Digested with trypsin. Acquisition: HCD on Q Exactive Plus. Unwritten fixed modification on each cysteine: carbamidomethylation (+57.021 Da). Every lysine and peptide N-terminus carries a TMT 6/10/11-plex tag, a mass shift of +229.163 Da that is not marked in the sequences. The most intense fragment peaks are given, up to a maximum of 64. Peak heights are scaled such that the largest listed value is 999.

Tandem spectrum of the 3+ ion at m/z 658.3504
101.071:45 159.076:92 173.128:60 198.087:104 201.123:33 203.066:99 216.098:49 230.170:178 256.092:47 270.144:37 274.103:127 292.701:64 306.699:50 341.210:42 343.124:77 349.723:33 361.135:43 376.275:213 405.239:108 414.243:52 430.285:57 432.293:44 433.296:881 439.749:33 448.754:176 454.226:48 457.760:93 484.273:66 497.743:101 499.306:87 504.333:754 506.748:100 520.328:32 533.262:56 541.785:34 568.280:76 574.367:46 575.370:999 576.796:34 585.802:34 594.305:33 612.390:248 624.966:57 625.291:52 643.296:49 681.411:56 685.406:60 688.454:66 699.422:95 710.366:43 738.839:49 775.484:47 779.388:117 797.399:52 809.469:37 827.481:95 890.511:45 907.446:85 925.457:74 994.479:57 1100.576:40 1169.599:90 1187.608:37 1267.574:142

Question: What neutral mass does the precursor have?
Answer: The value is 1972.029 Da, the product of (m/z − 1.00728) and 3.

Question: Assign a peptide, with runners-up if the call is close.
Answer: {"SIS[+79.9663]LSQSADSIAAGK": 0.95}

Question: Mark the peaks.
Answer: 101.071 -> immonium Q | 159.076 -> int. SA | 173.128 -> int. LS-28 | 198.087 -> int. SQ-18 | 201.123 -> int. LS | 203.066 -> int. DS | 216.098 -> int. SQ | 230.170 -> cleaved tag | 256.092 -> int. SAD-18 | 274.103 -> int. SAD | 361.135 -> int. SADS | 376.275 -> y1 | 430.285 -> b2 | 433.296 -> y2 | 499.306 -> b3-98 | 504.333 -> y3 | 575.370 -> y4 | 612.390 -> b4-98 | 688.454 -> y5 | 699.422 -> b5-98 | 710.366 -> b4 | 775.484 -> y6 | 779.388 -> b5-18 | 797.399 -> b5 | 827.481 -> b6-98 | 890.511 -> y7 | 907.446 -> b6-18 | 925.457 -> b6 | 994.479 -> b7-18 | 1100.576 -> b9-98 | 1187.608 -> b10-98 | 1267.574 -> b10-18

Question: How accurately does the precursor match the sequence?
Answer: The m/z calculates to 658.3501, so the error is +0.5 ppm.